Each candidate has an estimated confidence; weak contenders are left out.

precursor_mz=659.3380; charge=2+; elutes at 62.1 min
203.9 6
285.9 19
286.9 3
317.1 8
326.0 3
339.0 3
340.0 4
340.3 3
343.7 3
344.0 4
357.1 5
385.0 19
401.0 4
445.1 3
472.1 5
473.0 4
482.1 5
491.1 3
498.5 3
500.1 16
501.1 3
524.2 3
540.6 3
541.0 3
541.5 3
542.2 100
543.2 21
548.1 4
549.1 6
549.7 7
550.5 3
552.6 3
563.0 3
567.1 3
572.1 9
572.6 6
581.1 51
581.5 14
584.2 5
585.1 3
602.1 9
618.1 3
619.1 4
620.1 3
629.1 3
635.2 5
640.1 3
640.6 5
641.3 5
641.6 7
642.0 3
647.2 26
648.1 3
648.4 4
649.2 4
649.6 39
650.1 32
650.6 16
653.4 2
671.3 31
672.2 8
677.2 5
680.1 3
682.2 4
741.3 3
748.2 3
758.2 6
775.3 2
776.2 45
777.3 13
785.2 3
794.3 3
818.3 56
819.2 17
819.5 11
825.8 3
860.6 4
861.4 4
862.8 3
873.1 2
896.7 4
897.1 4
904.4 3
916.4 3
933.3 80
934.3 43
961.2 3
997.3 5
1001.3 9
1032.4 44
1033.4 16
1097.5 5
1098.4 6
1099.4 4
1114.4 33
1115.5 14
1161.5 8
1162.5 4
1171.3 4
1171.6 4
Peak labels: {"285.9": "b3", "317.1": "y3", "357.1": "a4", "385.0": "b4", "445.1": "y4", "472.1": "a5", "482.1": "b5-H2O", "500.1": "b5", "501.1": "b5 iso1", "524.2": "y5-H2O", "542.2": "y5", "543.2": "y5 iso1", "572.1": "y10-H2O^2", "581.1": "y10^2", "629.1": "b6-H2O", "647.2": "b6", "648.1": "b6 iso1", "650.1": "precursor-H2O^2", "671.3": "y6", "672.2": "y6 iso1", "748.2": "a7", "758.2": "b7-H2O", "776.2": "b7", "777.3": "b7 iso1", "818.3": "y7", "819.2": "y7 iso1", "933.3": "y8", "934.3": "y8 iso1", "1001.3": "b9", "1032.4": "y9", "1033.4": "y9 iso1", "1097.5": "b10-NH3", "1114.4": "b10", "1115.5": "b10 iso1", "1161.5": "y10", "1162.5": "y10 iso1", "1171.6": "b11"}
Rank 1: GVEVDFEPQLGK
Confidence in the match: 99%
PTMs: none
Molecular formula: C59H92N14O20
Monoisotopic mass: 1316.6612 Da
Error: +0.2 ppm
Cleavages seen: 10 of 11
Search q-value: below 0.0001
Precursor neutral mass: 1316.661 Da

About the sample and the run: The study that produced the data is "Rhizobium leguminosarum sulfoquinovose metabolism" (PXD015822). This one is from Rhizobium cf. leguminosarum. Sample conditions: material: whole cell lysate; treatment: sulfoquinovose. Cleaved with trypsin. Spectra were recorded on LTQ Orbitrap Elite using CID fragmentation. Fragment m/z values are accurate only to about 0.5.